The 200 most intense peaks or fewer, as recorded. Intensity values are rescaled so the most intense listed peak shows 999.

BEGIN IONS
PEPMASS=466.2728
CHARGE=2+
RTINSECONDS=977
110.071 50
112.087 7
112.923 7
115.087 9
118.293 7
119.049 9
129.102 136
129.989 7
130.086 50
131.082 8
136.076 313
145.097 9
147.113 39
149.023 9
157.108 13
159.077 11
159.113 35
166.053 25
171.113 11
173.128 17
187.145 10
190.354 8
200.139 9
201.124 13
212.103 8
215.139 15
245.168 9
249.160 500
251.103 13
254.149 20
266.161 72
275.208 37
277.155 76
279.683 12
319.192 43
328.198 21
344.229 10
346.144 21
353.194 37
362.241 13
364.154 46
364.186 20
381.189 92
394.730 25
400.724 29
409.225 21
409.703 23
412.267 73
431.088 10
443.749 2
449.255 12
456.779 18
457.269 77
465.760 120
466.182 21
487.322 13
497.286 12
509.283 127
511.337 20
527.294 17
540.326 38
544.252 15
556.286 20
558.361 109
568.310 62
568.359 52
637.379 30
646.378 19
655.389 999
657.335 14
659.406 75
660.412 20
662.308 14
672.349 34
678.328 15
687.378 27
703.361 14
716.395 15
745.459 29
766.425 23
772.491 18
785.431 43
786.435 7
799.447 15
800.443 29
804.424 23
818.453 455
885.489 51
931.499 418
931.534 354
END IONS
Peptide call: LYSGVHKK, probability 99%
Mods: none
Chemical formula: C43H70N12O11
Error: +2.5 ppm
Explained intensity: 66%
Backbone bonds with an ion: 7 of 7
From protein: SAM and SH3 domain-containing protein 1 (SASH1, O94885)
Location: 306-313
Neutral mass: 930.531 Da
Peak identities: 110.071 = imm(H), 129.102 = y1-H2O, 130.086 = y1-NH3, 136.076 = imm(Y), 147.113 = y1, 249.160 = a2, 251.103 = internal YS, 266.161 = internal HK, 275.208 = y2, 277.155 = b2, 319.192 = y6-H2O²⁺, 328.198 = y6²⁺, 364.186 = b3, 381.189 = internal SGVH, 400.724 = y7-H2O²⁺, 412.267 = y3, 457.269 = precursor-H2O²⁺, 511.337 = y4, 568.359 = y5, 637.379 = y6-H2O, 655.389 = y6, 657.335 = b6, 785.431 = b7, 786.435 = b7 iso1, 800.443 = y7-H2O, 818.453 = y7, 931.534 = precursor
Likely co-fragmented peptide: ASITPVKSK, 2+, precursor 465.79. Ions: 159.077 = b2, 362.241 = y3, 558.361 = y5, 659.406 = y6, 772.491 = y7

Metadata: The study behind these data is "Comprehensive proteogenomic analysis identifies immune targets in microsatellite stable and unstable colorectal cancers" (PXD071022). Organism(s): Homo sapiens. The analysis was done without digesting the sample with a protease. Run on Orbitrap Ascend.